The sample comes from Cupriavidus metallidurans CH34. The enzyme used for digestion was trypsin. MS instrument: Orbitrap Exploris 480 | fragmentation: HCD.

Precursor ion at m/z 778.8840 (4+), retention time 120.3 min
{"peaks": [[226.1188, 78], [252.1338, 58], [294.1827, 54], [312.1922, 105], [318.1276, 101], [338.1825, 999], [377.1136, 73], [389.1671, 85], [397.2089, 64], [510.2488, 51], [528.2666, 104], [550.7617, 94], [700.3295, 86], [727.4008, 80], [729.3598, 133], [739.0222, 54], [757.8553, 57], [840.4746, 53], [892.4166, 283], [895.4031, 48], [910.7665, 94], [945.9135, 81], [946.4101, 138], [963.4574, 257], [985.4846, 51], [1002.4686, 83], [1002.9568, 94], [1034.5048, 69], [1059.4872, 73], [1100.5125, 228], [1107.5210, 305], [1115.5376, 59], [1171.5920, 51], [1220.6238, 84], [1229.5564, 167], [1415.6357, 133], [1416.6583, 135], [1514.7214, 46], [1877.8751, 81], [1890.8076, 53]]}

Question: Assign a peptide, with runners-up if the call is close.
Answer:
- ATPLTTDAKPLLTC[Carbamidomethyl]DVWEHAYYIDYR (99%)

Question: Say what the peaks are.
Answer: 338.1825 (y2), 1107.5210 (y17^2), 892.4166 (y6), 963.4574 (y7), 1100.5125 (y8), 1229.5564 (y9), 946.4101 (y14^2 iso1), 729.3598 (y5), 1415.6357 (y10), 312.1922 (internal TPL), 528.2666 (internal PLTTD), 318.1276 (internal TTD), 550.7617 (y8^2), 910.7665 (y22^3), 700.3295 (internal PLLTC[Carbamidomethyl]D), 389.1671 (internal TTDA), 945.9135 (y14^2), 377.1136 (internal TC[Carbamidomethyl]D), 252.1338 (b3-H2O), 757.8553 (y11^2), 294.1827 (internal TPL-H2O), 1890.8076 (y14), 1514.7214 (y11)

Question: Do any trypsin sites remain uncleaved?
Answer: No missed cleavages.

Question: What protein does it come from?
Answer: Superoxide dismutase (sodB, Q1LR01), residues 143 to 168.